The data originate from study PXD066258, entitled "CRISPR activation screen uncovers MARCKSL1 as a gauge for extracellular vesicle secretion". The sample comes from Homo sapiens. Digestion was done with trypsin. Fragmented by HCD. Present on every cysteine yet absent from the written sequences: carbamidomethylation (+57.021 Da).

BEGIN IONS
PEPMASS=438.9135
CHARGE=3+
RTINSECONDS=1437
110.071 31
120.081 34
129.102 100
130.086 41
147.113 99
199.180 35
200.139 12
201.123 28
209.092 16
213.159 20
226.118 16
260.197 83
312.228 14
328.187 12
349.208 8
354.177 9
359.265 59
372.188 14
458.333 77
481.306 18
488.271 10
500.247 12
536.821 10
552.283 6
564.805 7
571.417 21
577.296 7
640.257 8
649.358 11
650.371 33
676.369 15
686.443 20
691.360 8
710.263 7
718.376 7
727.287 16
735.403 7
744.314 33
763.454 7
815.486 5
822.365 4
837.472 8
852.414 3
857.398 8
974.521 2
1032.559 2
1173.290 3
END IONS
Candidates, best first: {"NKEQEDIVVLK": "very strong"}
PTMs: none | Theoretical neutral mass: 1313.7191 Da | Share of listed intensity explained: 65% | Bonds covered: 8 of 10 | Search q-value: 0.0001 | Protein: Intersectin-1 (ITSN1, Q15811) | Residues: 462-472 | Protein's organism: Homo sapiens | Neutral mass: 1313.719 Da | Order not shown by the fragments: N1-E3
Peak assignments: 129.10 y1-H2O+; 130.09 y1-NH3+; 147.11 y1+; 213.16 internal-IV; 226.12 b2-NH3+; 260.20 y2+; 312.23 internal-IVV; 328.19 internal-DIV; 354.18 b3-H2O+; 359.27 y3+; 372.19 b3+; 458.33 y4+; 500.25 b4+; 571.42 y5+; 686.44 y6+; 727.29 b6-NH3+; 744.31 b6+; 815.49 y7+; 857.40 b7+